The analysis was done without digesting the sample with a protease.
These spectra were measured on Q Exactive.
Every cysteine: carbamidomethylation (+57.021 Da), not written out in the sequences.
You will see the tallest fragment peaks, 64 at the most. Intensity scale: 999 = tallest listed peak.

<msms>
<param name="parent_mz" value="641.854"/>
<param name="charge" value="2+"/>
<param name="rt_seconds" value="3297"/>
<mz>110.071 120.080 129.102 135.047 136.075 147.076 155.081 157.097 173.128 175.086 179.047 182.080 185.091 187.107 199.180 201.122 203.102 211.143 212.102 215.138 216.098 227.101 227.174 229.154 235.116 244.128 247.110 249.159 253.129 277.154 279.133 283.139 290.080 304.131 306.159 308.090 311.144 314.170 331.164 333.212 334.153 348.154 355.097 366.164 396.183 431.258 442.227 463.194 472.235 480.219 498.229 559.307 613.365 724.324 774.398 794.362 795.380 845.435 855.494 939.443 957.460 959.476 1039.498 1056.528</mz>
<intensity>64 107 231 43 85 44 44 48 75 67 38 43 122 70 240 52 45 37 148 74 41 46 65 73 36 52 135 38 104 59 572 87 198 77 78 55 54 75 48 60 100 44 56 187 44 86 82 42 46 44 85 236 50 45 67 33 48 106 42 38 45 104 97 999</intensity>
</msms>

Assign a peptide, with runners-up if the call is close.
LIPNASQPESKV, 0.99

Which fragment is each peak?
y10: 1056.528
a2: 199.180
y5: 559.307
y8: 845.435
y9: 959.476
y10-NH3: 1039.498
PNA internal: 283.139
PNASQ internal: 498.229
PESK internal: 442.227
y2-NH3: 229.154
y7: 774.398
b2: 227.174
y3: 333.212

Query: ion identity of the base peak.
m/z 1056.528 is identified as y10, representing the last 10 residues (PNASQPESKV), charge 1+.

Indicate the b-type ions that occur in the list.
b2.